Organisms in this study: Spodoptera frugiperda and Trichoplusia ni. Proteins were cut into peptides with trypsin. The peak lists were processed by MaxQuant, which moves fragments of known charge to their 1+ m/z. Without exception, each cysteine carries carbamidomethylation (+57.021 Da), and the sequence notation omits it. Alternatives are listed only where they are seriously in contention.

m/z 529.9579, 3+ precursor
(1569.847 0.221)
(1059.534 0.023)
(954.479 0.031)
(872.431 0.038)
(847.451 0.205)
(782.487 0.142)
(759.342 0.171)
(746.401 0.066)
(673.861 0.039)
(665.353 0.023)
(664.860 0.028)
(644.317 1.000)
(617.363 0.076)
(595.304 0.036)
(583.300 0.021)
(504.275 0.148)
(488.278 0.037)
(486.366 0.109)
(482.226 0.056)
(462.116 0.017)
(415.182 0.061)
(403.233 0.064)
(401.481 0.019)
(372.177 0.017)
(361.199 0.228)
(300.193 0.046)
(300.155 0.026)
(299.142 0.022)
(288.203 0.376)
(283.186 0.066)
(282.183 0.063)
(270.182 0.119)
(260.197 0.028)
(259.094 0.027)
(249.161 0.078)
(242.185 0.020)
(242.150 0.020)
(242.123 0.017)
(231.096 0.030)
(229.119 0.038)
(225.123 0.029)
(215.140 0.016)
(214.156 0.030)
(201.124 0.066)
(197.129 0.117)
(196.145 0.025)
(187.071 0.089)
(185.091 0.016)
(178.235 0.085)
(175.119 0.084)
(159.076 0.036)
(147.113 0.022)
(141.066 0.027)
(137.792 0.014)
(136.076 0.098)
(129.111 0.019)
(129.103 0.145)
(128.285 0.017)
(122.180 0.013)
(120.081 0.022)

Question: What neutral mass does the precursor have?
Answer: Take the m/z, subtract 1.00728, multiply what remains by 3, and you get 1586.852 Da.

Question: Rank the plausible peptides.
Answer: QLEELKTELTN[Deamidated]LR
Probability: 0.99
Not ruled out: -

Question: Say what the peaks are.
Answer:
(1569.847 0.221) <?>
(1059.534 0.023) <?>
(954.479 0.031) <b8-NH3>
(872.431 0.038) <?>
(847.451 0.205) <y7>
(782.487 0.142) <?>
(759.342 0.171) <?>
(746.401 0.066) <y6>
(673.861 0.039) <y11²⁺>
(665.353 0.023) <y11-NH3²⁺>
(664.860 0.028) <y11-H2O²⁺>
(644.317 1.000) <?>
(617.363 0.076) <y5>
(595.304 0.036) <b5-H2O>
(583.300 0.021) <?>
(504.275 0.148) <y4>
(488.278 0.037) <y8²⁺>
(486.366 0.109) <?>
(482.226 0.056) <b4-H2O>
(462.116 0.017) <?>
(415.182 0.061) <?>
(403.233 0.064) <y3>
(401.481 0.019) <?>
(372.177 0.017) <int LEE>
(361.199 0.228) <?>
(300.193 0.046) <?>
(300.155 0.026) <?>
(299.142 0.022) <?>
(288.203 0.376) <y2>
(283.186 0.066) <?>
(282.183 0.063) <?>
(270.182 0.119) <?>
(260.197 0.028) <?>
(259.094 0.027) <?>
(249.161 0.078) <?>
(242.185 0.020) <?>
(242.150 0.020) <b2>
(242.123 0.017) <?>
(231.096 0.030) <?>
(229.119 0.038) <?>
(225.123 0.029) <b2-NH3>
(215.140 0.016) <?>
(214.156 0.030) <a2>
(201.124 0.066) <?>
(197.129 0.117) <?>
(196.145 0.025) <?>
(187.071 0.089) <?>
(185.091 0.016) <?>
(178.235 0.085) <?>
(175.119 0.084) <y1>
(159.076 0.036) <?>
(147.113 0.022) <?>
(141.066 0.027) <?>
(137.792 0.014) <?>
(136.076 0.098) <?>
(129.111 0.019) <?>
(129.103 0.145) <?>
(128.285 0.017) <?>
(122.180 0.013) <?>
(120.081 0.022) <?>

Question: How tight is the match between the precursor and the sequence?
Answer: We calculate m/z 529.9578, so the error is +0.2 ppm.

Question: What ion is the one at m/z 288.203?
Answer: The ion at m/z 288.203 is y2, corresponding to the last 2 residues (LR), charge 1+.

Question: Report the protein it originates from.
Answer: Large ribosomal subunit protein uL29 (Q962T0, Spodoptera frugiperda), residues 20 to 32; it is shared, with other genes numbering 2.